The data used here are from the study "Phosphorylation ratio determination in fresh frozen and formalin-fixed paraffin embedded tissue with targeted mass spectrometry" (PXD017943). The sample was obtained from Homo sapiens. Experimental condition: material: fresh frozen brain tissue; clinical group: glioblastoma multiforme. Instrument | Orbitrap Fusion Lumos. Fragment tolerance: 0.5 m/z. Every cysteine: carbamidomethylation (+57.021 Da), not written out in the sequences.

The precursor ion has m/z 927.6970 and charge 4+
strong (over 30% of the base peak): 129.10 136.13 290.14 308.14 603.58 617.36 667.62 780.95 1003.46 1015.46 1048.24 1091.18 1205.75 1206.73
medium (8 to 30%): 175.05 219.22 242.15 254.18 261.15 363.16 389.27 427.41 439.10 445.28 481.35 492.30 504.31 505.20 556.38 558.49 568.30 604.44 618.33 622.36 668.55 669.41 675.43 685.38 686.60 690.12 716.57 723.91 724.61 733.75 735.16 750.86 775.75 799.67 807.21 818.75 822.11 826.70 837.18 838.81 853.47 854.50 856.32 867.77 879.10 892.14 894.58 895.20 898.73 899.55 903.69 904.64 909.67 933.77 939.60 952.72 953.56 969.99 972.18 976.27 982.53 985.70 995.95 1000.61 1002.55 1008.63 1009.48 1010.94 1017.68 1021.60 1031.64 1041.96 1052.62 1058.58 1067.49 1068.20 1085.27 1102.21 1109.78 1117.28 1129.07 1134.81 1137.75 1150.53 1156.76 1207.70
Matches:
* GSYMEVEDNRS(+79.97)QVETDDLILKPGVVHVIDVDR	0.90
* GSYMEVEDNRSQVET(+79.97)DDLILKPGVVHVIDVDR	0.05
The fragments leave the site open.
Mods: phosphorylation on S11; Theoretical neutral mass: 3706.7550 Da; Mass error: +1.1 ppm; Protein: Aquaporin-4 (AQP4, P55087); Location: 275-306; Protein's organism: Homo sapiens; Observed mass: 3706.759 Da
Identified fragments (top candidate):
1205.75: y11
1206.73: y11 iso1
136.13: imm(Y)
603.58: y11^2
290.14: y2
667.62: y12^2
308.14: b3
617.36: y5
716.57: y6
389.27: y3
568.30: b5
175.05: y1
853.47: y7
618.33: y5 iso1
427.41: y7^2
1002.55: y18^2
504.31: y4
894.58: y16^2